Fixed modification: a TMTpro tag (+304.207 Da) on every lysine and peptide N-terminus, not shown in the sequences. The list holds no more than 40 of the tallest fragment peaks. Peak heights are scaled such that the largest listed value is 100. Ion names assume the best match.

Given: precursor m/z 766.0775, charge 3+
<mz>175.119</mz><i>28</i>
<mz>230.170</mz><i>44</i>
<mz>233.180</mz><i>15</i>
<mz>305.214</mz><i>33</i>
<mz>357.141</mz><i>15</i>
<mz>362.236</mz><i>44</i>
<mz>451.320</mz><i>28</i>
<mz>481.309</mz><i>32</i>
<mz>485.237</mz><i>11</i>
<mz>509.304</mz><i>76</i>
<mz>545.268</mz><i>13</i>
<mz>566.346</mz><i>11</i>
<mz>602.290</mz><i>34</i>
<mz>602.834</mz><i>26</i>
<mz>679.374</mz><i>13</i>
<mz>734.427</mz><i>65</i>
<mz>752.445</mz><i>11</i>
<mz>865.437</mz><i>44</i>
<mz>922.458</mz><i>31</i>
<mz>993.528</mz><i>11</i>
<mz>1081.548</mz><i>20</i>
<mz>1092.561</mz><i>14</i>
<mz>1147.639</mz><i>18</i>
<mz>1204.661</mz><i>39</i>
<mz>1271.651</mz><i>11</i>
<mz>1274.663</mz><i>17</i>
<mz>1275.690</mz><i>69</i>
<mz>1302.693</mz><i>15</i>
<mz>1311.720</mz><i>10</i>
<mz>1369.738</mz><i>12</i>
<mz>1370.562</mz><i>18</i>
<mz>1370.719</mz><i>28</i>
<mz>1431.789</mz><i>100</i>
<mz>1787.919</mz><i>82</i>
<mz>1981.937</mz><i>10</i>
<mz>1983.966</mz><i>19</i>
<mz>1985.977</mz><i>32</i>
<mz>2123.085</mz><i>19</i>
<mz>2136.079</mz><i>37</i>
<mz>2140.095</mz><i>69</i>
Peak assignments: y1 175.12; intact tag 305.21; int(P[Oxidation]GAD) 357.14; b1 362.24; a2 481.31; b2 509.30; y5 545.27; y6 602.29; y9^2 602.83; b4 679.37; b6 865.44; b7 922.46; b9 1092.56; y8 1147.64; y9 1204.66; y10 1275.69; y12 1431.79; y16 1787.92
Matches: {"GFP[Oxidation]GADGVAGP[Oxidation]KGPSGER": 0.70}
Observed mass: 2295.211 Da

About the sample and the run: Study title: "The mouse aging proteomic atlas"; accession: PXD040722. The origin of the sample is Mus musculus. Proteins were subjected to digestion with trypsin. Run on Orbitrap Fusion Lumos.